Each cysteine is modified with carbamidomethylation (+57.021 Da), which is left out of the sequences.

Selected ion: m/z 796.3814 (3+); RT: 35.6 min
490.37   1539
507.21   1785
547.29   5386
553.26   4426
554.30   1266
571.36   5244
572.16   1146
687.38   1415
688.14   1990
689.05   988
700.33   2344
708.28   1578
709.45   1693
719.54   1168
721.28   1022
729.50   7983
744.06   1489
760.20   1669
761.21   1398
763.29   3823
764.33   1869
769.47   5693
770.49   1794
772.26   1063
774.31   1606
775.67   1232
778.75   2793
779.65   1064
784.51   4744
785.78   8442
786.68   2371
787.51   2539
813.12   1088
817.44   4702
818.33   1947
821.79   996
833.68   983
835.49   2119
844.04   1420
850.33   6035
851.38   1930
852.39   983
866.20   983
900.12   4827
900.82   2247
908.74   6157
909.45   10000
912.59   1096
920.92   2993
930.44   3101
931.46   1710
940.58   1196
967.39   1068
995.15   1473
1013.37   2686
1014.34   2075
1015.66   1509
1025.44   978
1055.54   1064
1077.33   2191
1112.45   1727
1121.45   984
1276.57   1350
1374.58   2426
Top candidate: EDINVFVLDTEVYSN[Deamidated]TGGQASK (confidence 0.95)
PTMs: deamidation on N15 | Calculated mass: 2386.1176 Da | Share of listed intensity explained: 59% | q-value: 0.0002 | Neutral mass: 2386.122 Da
Peak assignments:
507.21  y10(2+)
547.29  y6
553.26  b5-H2O
554.30  b5-H2O iso1
571.36  b5
572.16  b5 iso1
688.14  b12(2+)
700.33  b6-H2O
729.50  y14(2+)
763.29  y8
764.33  y8 iso1
769.47  b13(2+)
785.78  y15(2+)
813.12  b14(2+)
817.44  b7
818.33  b7 iso1
835.49  y16(2+)
850.33  y9
851.38  y9 iso1
908.74  y17(2+)
920.92  b16(2+)
930.44  b8
931.46  b8 iso1
940.58  b17-H2O(2+)
1013.37  y10
1014.34  y10 iso1
1015.66  y19(2+)
1112.45  y11
1374.58  b12

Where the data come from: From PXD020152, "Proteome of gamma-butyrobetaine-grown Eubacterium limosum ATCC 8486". The sample was taken from Eubacterium limosum. Sample details: strain: ATCC 8486; genome: CP019962.1; material: cells; treatment: gamma-butyrobetaine as growth substrate; dose: 50 mM; medium: defined anaerobic low salt medium. Enzymatic digestion was performed using trypsin. Note that the instrument was Orbitrap Fusion. Fragment tolerance: 0.5 m/z.